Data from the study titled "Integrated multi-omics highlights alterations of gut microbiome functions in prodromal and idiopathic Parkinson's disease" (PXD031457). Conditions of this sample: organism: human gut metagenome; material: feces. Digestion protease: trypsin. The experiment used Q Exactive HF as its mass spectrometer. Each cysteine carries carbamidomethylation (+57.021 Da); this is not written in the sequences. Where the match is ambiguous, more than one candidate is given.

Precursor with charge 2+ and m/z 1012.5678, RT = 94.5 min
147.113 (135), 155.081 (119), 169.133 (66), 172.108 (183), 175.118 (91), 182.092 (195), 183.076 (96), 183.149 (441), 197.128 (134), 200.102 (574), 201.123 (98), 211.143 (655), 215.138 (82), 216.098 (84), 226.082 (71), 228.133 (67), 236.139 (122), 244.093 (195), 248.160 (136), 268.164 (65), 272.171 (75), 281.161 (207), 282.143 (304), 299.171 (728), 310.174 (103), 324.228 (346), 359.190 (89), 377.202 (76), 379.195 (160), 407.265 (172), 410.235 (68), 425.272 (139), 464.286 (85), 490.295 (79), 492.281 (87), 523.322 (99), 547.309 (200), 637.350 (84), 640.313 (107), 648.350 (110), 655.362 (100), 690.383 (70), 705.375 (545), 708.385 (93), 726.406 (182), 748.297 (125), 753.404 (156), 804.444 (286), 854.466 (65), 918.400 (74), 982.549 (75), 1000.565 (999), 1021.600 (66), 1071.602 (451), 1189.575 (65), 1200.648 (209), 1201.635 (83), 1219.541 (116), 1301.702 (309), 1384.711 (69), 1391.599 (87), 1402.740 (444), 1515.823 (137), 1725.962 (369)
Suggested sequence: QAVPLLTTEAPVVGTGIETK
Certainty: 0.99
Close rivals: nothing close
Theoretical neutral mass: 2023.1201 Da; Backbone bonds with an ion: 15 of 19; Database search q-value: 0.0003
Assignments: 147.11 y1 | 248.16 y2 | 377.20 y3 | 547.31 y5 | 648.35 y6 | 705.38 y7 | 804.44 y8 | 1000.57 y10 | 1071.60 y11 | 1200.65 y12 | 1301.70 y13 | 1402.74 y14 | 1515.82 y15 | 1725.96 y17 | 200.10 b2 | 299.17 b3 | 359.19 y3-H2O | 982.55 y10-H2O | 182.09 b2-H2O | 183.08 b2-NH3 | 281.16 b3-H2O | 282.14 b3-NH3 | 379.20 b4-NH3 | 492.28 b5-NH3 | 172.11 a2 | 169.13 internal-VP-CO | 183.15 internal-PL-CO | 197.13 internal-VP | 211.14 internal-PL | 215.14 internal-LT | 216.10 internal-GTG | 268.16 internal-AVP | 324.23 internal-PLL | 425.27 internal-PLLT | 655.36 internal-PLLTTE